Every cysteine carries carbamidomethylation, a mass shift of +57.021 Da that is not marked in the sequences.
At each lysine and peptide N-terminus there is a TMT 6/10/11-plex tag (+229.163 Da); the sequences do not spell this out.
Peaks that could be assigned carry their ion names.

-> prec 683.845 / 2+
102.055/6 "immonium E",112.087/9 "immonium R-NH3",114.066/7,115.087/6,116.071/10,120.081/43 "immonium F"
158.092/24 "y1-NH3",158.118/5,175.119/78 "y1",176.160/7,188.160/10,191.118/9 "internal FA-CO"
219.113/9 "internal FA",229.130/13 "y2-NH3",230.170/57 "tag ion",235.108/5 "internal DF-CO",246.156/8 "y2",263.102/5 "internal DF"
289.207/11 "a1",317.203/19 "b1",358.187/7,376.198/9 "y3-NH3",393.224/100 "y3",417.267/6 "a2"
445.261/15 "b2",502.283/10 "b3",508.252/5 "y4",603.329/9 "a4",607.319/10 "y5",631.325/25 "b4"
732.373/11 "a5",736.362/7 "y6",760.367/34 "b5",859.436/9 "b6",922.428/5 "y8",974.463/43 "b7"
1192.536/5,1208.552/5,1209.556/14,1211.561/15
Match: SQGEEVDFAR
P(correct): 99%
Modified residues: only the fixed ones
Chemical formula: C55[13C]4H92N15[15N]O21
Matched intensity: 87%
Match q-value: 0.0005
Protein's organism: Mus musculus

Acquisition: The biological material was derived from Mus musculus. Recorded for this sample: strain: C57BL/6 background; material: tibialis anterior muscle; health: mixed: healthy and Duchenne muscular dystrophy models; time: 80 weeks of age; multiplexed genotypes: wild type, mdx, mdx52 (3 mice each); fraction: IEF fraction 24. Peptides were produced with trypsin as the protease. How were the spectra acquired? On Q Exactive, using HCD.